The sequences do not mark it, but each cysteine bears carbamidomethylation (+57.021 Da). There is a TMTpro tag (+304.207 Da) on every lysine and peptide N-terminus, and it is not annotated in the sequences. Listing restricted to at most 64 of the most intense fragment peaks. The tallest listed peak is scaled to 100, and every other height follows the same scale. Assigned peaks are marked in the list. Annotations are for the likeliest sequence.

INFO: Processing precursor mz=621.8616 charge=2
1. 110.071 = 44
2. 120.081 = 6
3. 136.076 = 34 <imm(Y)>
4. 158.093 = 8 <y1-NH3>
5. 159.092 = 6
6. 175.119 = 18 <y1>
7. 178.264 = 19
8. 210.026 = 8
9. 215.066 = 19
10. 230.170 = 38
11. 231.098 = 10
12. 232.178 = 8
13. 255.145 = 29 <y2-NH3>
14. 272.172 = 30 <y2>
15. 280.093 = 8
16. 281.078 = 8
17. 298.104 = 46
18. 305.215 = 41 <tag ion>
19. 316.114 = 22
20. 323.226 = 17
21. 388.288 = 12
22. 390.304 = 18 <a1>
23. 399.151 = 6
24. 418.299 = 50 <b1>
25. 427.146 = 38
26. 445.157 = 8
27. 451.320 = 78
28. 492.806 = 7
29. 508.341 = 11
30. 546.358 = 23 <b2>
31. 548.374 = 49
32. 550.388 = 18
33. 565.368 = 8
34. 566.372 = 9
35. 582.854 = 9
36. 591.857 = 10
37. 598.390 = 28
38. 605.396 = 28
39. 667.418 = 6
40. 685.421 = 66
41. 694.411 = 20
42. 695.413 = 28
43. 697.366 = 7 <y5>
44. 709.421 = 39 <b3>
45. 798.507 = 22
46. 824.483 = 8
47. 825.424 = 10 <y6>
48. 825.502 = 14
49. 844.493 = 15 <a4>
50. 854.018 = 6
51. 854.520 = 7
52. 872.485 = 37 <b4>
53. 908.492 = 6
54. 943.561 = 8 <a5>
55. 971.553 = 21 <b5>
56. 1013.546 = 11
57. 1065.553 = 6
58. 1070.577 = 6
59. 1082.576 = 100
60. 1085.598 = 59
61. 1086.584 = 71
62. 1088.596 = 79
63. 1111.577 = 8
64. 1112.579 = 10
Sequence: LQYYVPR
Match confidence: high, 99%
Modifications: only the fixed ones
Elemental formula: C53[13C]7H92N12[15N]2O14
Explained intensity: 26%
Bond coverage: 6 of 6
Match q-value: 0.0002
Protein: Ubiquitin carboxyl-terminal hydrolase 9X (Usp9x, P70398)
Protein positions: 1659-1665
Species: Mus musculus
Precursor neutral mass: 1241.709 Da

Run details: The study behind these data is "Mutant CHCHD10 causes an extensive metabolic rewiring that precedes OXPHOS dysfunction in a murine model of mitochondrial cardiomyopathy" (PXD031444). Derived from Mus musculus. Experimental condition: material: heart. The peptides come from proteins digested with trypsin. Recorded with HCD fragmentation (instrument: Orbitrap Fusion Lumos).